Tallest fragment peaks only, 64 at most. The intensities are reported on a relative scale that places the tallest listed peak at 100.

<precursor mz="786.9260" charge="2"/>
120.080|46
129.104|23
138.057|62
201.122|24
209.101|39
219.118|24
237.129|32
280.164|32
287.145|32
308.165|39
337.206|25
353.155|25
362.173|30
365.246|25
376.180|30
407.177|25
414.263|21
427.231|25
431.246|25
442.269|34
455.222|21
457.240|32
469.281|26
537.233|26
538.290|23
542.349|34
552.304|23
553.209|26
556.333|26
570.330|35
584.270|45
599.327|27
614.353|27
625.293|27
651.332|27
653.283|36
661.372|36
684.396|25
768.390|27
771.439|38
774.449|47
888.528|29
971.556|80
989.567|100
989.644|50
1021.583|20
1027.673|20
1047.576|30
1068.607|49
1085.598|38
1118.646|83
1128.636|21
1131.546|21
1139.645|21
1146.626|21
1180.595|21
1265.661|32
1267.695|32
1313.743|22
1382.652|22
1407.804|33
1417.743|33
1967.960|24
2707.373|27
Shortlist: {"(pyro)-QPVFESKLRAQSVT": "very likely"}
PTMs: cyclisation to pyroglutamate on the N-terminus | Chemical formula: C70H113N19O22 | Protein match: GTPase IMAP family member 5 (GIMAP5, Q96F15) | Location: 50-63 | Measured neutral mass: 1571.837 Da
Labelled peaks: y6 = 661.372 | y7 +L = 774.449 | y9 +SK = 989.567 | y11 +FE = 1265.661 | b3 +(pyro)-QPV = 308.165 | b4 +F = 455.222 | b5 +E = 584.270 | b11 = 1267.695 | y2-H2O = 201.122 | y9-H2O = 971.556 | b6-H2O = 653.283 | a3 = 280.164 | a4 = 427.231 | imm. F = 120.080

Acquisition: Sample species: Homo sapiens. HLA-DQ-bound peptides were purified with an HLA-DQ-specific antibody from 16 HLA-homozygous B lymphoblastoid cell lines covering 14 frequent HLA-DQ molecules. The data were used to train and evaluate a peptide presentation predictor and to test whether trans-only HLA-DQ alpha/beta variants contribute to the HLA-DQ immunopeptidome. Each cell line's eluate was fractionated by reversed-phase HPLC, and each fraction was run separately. Enzyme field: none; sample not digested. The instrument used was TripleTOF 5600.